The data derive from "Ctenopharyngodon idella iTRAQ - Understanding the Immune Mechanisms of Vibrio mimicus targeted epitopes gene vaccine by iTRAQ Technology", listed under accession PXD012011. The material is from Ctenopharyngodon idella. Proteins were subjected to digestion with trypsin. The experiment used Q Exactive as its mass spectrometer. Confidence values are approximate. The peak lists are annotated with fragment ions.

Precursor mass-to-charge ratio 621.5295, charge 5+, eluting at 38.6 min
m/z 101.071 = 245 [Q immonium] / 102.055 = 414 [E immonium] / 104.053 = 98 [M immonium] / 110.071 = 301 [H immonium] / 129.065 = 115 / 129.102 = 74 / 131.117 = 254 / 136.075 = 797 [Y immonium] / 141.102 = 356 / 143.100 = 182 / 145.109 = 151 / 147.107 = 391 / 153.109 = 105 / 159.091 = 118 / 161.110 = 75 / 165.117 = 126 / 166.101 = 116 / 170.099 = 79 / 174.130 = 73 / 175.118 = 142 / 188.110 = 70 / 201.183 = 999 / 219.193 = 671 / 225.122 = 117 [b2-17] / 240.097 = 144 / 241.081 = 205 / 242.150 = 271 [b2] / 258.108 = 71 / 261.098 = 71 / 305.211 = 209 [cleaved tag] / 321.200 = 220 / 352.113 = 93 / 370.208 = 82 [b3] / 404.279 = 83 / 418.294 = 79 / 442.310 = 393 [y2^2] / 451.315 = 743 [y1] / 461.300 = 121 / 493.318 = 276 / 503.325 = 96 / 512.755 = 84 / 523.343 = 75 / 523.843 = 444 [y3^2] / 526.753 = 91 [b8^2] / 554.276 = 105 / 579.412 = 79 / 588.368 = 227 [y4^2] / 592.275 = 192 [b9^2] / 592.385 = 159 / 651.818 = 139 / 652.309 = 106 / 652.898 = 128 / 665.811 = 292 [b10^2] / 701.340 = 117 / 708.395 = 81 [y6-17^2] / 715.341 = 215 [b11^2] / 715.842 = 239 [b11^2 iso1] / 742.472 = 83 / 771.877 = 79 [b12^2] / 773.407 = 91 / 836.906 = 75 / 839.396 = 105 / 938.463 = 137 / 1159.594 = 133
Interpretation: LQQFFNHHMFVLEQEEYK[iTRAQ8plex]K[iTRAQ8plex] (confident)
Modifications: an iTRAQ 8-plex tag on K18 and an iTRAQ 8-plex tag on K19
Calculated monoisotopic mass: 3102.6211 Da
Precursor error: -3.2 ppm
Explained intensity: 44%
Order taken from the database: L1-Q2, F4-H8, E13-E15